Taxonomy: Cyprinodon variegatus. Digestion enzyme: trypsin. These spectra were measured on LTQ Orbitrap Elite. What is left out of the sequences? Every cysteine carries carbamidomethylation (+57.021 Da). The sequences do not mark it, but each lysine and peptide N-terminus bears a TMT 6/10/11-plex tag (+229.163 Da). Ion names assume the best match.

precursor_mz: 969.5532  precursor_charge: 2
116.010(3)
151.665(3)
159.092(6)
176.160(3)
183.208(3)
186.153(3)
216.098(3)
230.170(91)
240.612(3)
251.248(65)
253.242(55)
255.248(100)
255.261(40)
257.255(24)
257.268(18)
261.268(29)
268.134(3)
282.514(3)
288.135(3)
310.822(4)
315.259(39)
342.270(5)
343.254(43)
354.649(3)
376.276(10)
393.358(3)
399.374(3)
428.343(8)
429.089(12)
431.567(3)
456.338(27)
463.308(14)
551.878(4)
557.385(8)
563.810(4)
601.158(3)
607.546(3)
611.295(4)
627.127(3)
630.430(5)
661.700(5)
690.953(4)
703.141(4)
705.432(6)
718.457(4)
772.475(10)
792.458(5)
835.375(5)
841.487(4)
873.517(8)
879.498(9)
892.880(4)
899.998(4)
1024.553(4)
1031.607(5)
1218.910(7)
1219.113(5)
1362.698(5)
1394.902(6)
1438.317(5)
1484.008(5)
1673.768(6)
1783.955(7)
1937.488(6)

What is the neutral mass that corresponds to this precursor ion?
Evaluating 2 × (m/z − 1.00728) gives 1937.092 Da.

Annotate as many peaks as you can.
376.276 y1 +K, 463.308 y2 +S, 705.432 y4 +EL, 792.458 y5 +S, 879.498 y6 +S, 343.254 b1 +I, 456.338 b2 +I, 557.385 b3 +T, 772.475 b5 +TN, 873.517 b6 +T, 1362.698 b10, 315.259 a1, 428.343 a2, 159.092 Imm-W, 230.170 cleaved tag

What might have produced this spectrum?
1. IITTNTWSSELSK, confident

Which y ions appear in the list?
y1, y2, y4, y5 and y6.

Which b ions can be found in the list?
b1, b2, b3, b5, b6 and b10.

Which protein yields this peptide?
UDP-glucose 6-dehydrogenase (A0A3Q2DVF3), residues 208 to 220; it is shared, with other genes numbering 1.

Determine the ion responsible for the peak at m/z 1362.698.
m/z 1362.698 corresponds to b10, i.e. the first 10 residues (IITTNTWSSE), charge 1+.